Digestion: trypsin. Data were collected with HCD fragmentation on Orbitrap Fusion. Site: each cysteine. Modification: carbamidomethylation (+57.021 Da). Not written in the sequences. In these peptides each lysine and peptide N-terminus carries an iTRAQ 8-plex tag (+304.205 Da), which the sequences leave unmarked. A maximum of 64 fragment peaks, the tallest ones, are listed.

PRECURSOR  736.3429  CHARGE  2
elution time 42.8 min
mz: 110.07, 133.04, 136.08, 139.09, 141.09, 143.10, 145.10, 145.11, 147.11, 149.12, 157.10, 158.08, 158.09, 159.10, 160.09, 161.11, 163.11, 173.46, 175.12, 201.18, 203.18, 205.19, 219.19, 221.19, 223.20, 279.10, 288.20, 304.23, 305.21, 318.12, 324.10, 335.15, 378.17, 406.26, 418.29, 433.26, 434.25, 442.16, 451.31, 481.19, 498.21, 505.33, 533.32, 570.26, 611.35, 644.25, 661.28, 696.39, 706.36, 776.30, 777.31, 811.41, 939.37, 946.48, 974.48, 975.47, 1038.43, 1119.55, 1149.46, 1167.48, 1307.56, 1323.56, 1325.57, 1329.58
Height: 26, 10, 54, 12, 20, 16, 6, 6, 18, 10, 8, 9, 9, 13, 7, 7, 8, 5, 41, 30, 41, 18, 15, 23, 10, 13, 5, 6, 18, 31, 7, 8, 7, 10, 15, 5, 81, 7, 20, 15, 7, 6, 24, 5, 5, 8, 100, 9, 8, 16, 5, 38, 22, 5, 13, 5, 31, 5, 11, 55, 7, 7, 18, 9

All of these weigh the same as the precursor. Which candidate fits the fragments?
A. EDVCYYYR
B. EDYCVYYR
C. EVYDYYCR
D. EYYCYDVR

C
b and y ions that find a matching peak: 3 for A, 3 for B, 12 for C and 3 for D.

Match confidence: 99%
Fragment annotation: y(1) = 175.12; y(2) = 335.15; y(3) = 498.21; y(4) = 661.28; y(5) = 776.30; y(6) = 939.37; y(7) = 1038.43; b(1) = 434.25; b(2) = 533.32; b(3) = 696.39; b(4) = 811.41; b(5) = 974.48; y(1)-NH3 = 158.09; y(2)-NH3 = 318.12; y(3)-NH3 = 481.19; y(4)-NH3 = 644.25; a(1) = 406.26; a(2) = 505.33; a(5) = 946.48; internal-YD = 279.10; internal-YC = 324.10; internal-VYD = 378.17; internal-YDY = 442.16; immonium C(cam) = 133.04; immonium Y = 136.08